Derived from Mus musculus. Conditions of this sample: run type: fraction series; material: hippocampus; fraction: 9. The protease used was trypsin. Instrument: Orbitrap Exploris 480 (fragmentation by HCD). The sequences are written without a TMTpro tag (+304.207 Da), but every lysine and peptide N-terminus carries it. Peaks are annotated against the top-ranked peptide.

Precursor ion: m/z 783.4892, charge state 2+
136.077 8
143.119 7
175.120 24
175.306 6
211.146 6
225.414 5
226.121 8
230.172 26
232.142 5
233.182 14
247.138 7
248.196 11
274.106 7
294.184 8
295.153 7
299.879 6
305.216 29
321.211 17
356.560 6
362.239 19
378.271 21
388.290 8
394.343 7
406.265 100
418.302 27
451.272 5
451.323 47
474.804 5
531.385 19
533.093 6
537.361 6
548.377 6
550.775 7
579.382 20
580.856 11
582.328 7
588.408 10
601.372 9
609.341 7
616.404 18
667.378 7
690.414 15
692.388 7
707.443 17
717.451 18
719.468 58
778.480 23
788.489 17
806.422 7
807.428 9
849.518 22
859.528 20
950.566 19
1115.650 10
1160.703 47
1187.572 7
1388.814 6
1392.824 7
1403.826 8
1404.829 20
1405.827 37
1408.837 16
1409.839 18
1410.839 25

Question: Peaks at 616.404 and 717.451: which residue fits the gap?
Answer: gap=101.047; residue=threonine (T); residue mass=101.048

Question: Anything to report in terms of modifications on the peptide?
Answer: Nope.

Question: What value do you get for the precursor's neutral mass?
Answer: 1564.964 Da, calculated as (m/z − 1.00728) × 2.

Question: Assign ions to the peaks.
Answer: 451.323: y1 +K | 579.382: y2 +Q | 707.443: y3 +Q | 778.480: y4 +A | 849.518: y5 +A | 950.566: y6 +T | 1160.703: y8 +PL | 580.856: y8 2+ | 406.265: b1 +T | 616.404: b3 +PL | 717.451: b4 +T | 788.489: b5 +A | 859.528: b6 +A | 1115.650: b8 +QQ | 690.414: y3-NH3 | 378.271: a1 | 588.408: a3 | 211.146: int(PL) | 582.328: int(PLTAAQ) | 305.216: intact tag

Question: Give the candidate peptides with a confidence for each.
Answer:
1) TPLTAAQQK [high, 90%]

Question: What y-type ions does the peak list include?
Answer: y1, y2, y3, y4, y5, y6 and y8.

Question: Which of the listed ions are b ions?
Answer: b1, b3, b4, b5, b6 and b8.

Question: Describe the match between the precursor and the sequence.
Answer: With a calculated m/z of 783.4790, the error comes to +13.1 ppm.

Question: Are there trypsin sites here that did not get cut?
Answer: Missed sites: 0.